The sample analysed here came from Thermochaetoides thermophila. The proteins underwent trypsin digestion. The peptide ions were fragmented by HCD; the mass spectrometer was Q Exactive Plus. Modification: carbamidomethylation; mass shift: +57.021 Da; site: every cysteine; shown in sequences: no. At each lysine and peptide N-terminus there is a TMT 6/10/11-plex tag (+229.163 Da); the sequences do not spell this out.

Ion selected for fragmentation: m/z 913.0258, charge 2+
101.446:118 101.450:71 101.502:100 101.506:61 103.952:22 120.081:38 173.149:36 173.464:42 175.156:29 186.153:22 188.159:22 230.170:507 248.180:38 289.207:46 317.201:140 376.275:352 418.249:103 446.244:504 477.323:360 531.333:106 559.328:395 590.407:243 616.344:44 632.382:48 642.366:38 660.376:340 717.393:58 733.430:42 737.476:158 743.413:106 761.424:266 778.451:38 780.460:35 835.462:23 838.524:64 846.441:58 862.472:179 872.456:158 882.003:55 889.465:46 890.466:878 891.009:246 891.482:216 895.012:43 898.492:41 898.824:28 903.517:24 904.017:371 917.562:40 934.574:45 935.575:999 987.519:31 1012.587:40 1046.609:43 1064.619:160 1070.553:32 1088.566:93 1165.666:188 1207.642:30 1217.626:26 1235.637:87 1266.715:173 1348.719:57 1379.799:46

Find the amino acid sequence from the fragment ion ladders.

With m/z 913.0258 and charge 2+, the precursor has a neutral mass of 1824.037 Da.

y series, read from the C-terminus, starting from water plus a proton (19.018):
y1 376.275: +357.257 = K(+229.16)
y2 477.323: +101.048 = T
y3 590.407: +113.084 = L/I
y4 737.476: +147.069 = F
y5 838.524: +101.048 = T
y6 935.575: +97.051 = P
y7 1064.619: +129.044 = E
y8 1165.666: +101.047 = T
y9 1266.715: +101.049 = T
y10 1379.799: +113.084 = L/I
From the final y ion to the full peptide (MH+): 445.25 = a gap, perhaps D + T, or E + S, after taking off the terminal +229.16

b series, reading in from the N-terminus, initial value a proton (1.007):
b1 317.201: +316.194 = S with the terminal +229.16
b2 446.244: +129.043 = E
b3 559.328: +113.084 = L/I
b4 660.376: +101.048 = T
b5 761.424: +101.048 = T
b6 890.466: +129.042 = E
b7 987.519: +97.053 = P
b8 1088.566: +101.047 = T
b9 1235.637: +147.071 = F
b10 1348.719: +113.082 = L/I
Last b ion to whole peptide (MH+, less water): 458.31 = a gap, perhaps K(+229.16) + T

It matches SELTTEPTFLTK, which is 1824.029 Da by calculation. The mass differences alone cannot distinguish L from I.

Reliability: 0.90
Peak labels: 120.081: imm F; 230.170: intact tag; 289.207: a1; 317.201: b1; 376.275: y1; 418.249: a2; 446.244: b2; 477.323: y2; 531.333: a3; 559.328: b3; 590.407: y3; 632.382: a4; 642.366: b4-H2O; 660.376: b4; 733.430: a5; 737.476: y4; 743.413: b5-H2O; 761.424: b5; 838.524: y5; 862.472: a6; 872.456: b6-H2O; 890.466: b6; 904.017: precursor-H2O++; 917.562: y6-H2O; 935.575: y6; 987.519: b7; 1046.609: y7-H2O; 1064.619: y7; 1070.553: b8-H2O; 1088.566: b8; 1165.666: y8; 1207.642: a9; 1217.626: b9-H2O; 1235.637: b9; 1266.715: y9; 1348.719: b10; 1379.799: y10